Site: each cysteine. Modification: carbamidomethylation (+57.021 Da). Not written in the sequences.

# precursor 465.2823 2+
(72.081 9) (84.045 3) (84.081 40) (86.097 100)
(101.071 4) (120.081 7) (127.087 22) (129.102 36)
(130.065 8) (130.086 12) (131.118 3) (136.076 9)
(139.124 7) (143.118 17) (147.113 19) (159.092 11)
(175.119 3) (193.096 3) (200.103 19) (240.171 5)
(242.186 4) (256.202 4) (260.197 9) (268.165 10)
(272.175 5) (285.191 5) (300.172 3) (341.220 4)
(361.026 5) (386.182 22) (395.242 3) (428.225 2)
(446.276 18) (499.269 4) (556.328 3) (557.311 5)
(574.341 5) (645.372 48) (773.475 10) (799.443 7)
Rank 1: [+43.0058]-LKAQWLK
How sure: 70%
Could also be: [+43.0058]-IKAQWLK 20%
What each peak is, assuming the first: 86.097 Imm-L/I | 645.372 y5 | 84.081 Imm-K-NH3 | 129.102 a1 | 386.182 int. AQW | 200.103 int. AQ | 147.113 y1 | 446.276 y3 | 130.086 y1-NH3 | 159.092 Imm-W | 773.475 y6 | 268.165 b2-NH3 | 260.197 y2 | 285.191 b2 | 272.175 int. WL-CO | 557.311 y4-NH3 | 574.341 y4 | 101.071 Imm-Q | 499.269 int. AQWL | 242.186 y2-H2O | 84.045 Imm-Q-NH3 | 300.172 int. WL | 556.328 y4-H2O

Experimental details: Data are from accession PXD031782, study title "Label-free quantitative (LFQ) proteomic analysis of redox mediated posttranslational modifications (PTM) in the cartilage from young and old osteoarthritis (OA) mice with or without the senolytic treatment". The sample material stems from Mus musculus. Recorded for this sample: strain: C57BL/6; material: knee joint cartilage; health: osteoarthritis (anterior cruciate ligament transection). Proteolytic enzyme: trypsin. The instrument in this experiment was Q Exactive HF.